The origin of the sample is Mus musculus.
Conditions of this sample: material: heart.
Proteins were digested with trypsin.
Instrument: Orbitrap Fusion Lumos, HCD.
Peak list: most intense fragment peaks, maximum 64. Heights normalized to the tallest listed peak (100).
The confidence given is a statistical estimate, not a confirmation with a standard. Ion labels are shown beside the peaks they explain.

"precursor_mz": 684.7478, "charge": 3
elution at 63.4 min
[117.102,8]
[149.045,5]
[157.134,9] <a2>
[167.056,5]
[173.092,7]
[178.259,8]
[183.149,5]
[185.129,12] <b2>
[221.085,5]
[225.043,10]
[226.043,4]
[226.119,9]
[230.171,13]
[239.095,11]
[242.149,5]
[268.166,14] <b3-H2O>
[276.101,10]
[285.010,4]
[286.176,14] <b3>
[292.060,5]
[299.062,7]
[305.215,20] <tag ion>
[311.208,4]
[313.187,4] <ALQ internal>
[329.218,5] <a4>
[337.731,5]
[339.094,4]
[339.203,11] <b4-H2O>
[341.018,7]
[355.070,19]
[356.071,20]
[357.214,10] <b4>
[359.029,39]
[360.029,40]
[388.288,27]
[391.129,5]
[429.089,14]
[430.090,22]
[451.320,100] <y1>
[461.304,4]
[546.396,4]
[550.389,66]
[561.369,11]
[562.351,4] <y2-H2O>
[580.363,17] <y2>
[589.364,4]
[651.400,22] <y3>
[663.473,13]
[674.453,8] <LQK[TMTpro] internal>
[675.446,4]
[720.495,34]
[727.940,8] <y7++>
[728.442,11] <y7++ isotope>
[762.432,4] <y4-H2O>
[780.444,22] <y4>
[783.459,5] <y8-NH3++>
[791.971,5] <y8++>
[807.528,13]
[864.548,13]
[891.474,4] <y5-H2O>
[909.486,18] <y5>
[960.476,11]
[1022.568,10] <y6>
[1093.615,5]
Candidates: {"LATALQK[TMTpro]LEEAEK[TMTpro]": "99%"}
Theoretical neutral mass: 2051.2124 Da
Mass error: +4.5 ppm
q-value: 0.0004
Observed mass: 2051.222 Da
Stretches of unproven order: L1-A2